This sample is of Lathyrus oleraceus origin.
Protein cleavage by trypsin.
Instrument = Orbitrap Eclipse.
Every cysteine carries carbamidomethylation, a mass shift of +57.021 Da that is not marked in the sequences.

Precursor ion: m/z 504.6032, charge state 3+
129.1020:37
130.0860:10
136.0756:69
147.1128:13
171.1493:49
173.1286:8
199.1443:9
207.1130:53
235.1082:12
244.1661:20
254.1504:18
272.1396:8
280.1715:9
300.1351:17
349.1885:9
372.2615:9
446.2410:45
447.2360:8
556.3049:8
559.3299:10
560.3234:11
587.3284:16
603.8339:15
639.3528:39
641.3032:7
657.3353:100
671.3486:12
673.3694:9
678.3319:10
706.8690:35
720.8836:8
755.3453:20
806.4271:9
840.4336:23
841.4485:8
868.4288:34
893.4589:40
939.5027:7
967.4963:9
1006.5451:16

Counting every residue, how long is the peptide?
The peptide is 14 residues long.

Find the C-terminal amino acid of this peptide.
K, lysine.

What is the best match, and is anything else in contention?
AYASLISKDELSSK
Probability correct: 0.99
Other candidates: -

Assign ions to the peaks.
mz,ion
136.0756,immonium Y
207.1130,a2
893.4589,y8
639.3528,y12^2+
129.1020,y1-H2O
1006.5451,y9
603.8339,y11^2+
147.1128,y1
235.1082,b2
560.3234,y10^2+
678.3319,y6
130.0860,y1-NH3
806.4271,y7
720.8836,y13^2+
447.2360,y8^2+

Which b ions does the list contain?
b2.

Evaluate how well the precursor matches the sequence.
Theoretical m/z 504.6032; mass error -0.1 ppm.

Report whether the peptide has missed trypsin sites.
1 missed: after K8.